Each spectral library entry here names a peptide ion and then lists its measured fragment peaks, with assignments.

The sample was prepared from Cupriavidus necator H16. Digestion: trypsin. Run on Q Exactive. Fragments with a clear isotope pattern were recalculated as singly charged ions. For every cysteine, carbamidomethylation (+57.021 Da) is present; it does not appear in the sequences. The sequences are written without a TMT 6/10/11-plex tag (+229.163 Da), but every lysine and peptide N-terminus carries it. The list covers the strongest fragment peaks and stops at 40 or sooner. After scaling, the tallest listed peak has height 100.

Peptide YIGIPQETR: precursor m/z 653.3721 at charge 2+
  110.07/2
  112.09/4 [imm R-NH3]
  115.09/7
  136.08/2 [imm Y]
  158.09/7 [y1-NH3]
  173.15/6
  175.12/20 [y1]
  186.15/6
  198.13/3 [internal-PQ-CO]
  226.12/14 [internal-PQ]
  230.17/47 [tag ion]
  259.14/5 [y2-NH3]
  276.17/36 [y2]
  355.16/10 [internal-PQE]
  365.24/12 [a1]
  376.28/4
  393.24/24 [b1]
  456.21/3 [internal-PQET]
  478.32/3 [a2]
  504.34/3
  506.32/9 [b2]
  563.34/37 [b3]
  570.29/3
  596.27/3
  613.30/13 [y5-NH3]
  630.32/15 [y5]
  648.43/13 [a4]
  676.43/39 [b4]
  800.43/13 [y7]
  820.46/2
  821.46/2
  901.54/3 [b6]
  913.51/15 [y8]
  977.59/11
  980.53/3
  1030.58/4 [b7]
  1076.58/10
  1133.60/6
  1150.62/67
  1305.75/100 [prec]
Probability: 0.99

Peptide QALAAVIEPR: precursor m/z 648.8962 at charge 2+
  112.09/5 [imm R-NH3]
  115.09/4
  116.07/2
  120.08/2
  140.08/4
  158.09/6 [y1-NH3]
  173.15/6
  175.12/23 [y1]
  186.15/4
  212.14/2
  230.17/26 [tag ion]
  247.20/3
  254.16/3 [y2-H2O]
  255.15/22 [y2-NH3]
  272.17/98 [y2]
  327.20/3 [internal-ALAA]
  330.24/10 [a1]
  358.23/21 [b1]
  366.18/3
  376.28/4
  401.27/4 [a2]
  426.27/2
  429.27/17 [b2]
  514.30/2 [y4]
  514.36/3 [a3]
  542.35/16 [b3]
  613.39/20 [b4]
  684.43/36 [b5]
  755.44/7 [y7]
  755.50/2 [a6]
  783.49/29 [b6]
  868.52/6 [y8]
  896.58/11 [b7]
  939.56/15 [y9]
  1025.62/12 [b8]
  1067.62/5
  1124.64/4
  1141.67/54
  1279.76/2
  1296.79/100 [prec]
Probability: 0.99